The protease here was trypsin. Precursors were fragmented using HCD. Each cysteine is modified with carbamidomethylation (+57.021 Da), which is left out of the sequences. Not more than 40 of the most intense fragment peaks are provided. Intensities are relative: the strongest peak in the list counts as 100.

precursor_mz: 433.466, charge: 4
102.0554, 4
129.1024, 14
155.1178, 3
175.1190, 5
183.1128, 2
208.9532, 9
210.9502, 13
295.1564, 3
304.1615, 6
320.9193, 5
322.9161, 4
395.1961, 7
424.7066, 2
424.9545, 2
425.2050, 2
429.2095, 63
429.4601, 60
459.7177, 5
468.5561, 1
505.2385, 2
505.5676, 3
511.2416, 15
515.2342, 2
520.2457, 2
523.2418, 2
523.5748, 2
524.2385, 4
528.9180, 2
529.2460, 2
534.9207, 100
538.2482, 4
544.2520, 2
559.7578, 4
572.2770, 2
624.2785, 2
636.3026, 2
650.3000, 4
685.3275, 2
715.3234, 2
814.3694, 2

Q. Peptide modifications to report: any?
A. No modifications to list.

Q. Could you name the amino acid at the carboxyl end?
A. It is arginine (R).

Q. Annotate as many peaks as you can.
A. y1 +R = 175.12, y2 +E = 304.16, y4^2 +RE = 295.16, y6^2 +AE = 395.20, y7^2 +E = 459.72, y8^2 +E = 524.24, y9^2 +A = 559.76, y10^2 +E = 624.28, y11^3 +R = 468.56, y12^3 +Q = 511.24, y13^3 +A = 534.92, y4-NH3 = 572.28, y8-H2O^2 = 515.23, b2-NH3 = 183.11, prec-NH3^4 = 429.21, imm(E) = 102.06, prec-NH3^4 isotope = 429.46

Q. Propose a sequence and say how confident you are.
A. KAQREAEEAEREER
Estimated probability: 99%